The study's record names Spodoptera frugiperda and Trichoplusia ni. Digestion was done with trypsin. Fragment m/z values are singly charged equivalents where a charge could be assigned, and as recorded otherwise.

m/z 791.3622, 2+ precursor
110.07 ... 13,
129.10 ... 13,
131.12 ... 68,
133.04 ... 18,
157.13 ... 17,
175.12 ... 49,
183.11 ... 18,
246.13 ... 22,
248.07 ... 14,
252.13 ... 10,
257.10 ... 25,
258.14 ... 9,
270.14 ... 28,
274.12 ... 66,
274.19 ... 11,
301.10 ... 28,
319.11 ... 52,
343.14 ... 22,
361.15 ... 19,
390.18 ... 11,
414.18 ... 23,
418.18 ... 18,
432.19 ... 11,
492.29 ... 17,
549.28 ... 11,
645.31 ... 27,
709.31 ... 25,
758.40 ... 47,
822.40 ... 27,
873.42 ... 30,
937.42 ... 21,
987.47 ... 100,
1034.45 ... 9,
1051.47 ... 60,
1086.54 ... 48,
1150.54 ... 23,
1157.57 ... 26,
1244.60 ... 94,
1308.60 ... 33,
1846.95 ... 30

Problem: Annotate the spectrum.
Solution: imm. C(cam) 133.04; y1+ 175.12; a2+ 246.13; internal C[+57.0215]S 248.07; internal SAV 258.14; b2+ 274.12; y2+ 274.19; internal C[+57.0215]SA-H2O 301.10; internal C[+57.0215]SA 319.11; b3-H2O+ 343.14; b3+ 361.15; b4-H2O+ 414.18; internal C[+57.0215]SAV 418.18; b4+ 432.19; y4+ 549.28; y5-CH4SO+ 645.31; y5+ 709.31; y6-CH4SO+ 758.40; y6+ 822.40; y7-CH4SO+ 873.42; y7+ 937.42; y8-CH4SO+ 987.47; y8-NH3+ 1034.45; y8+ 1051.47; y9-CH4SO+ 1086.54; y9+ 1150.54; y10-CH4SO+ 1157.57; y11-CH4SO+ 1244.60; y11+ 1308.60

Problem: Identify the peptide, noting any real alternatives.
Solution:
- IC[+57.0215]SAVNDLC[+57.0215]M[+15.9949]QVR (confidence 0.99)

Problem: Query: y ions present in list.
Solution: y1, y2, y4, y5, y6, y7, y8, y9 and y11.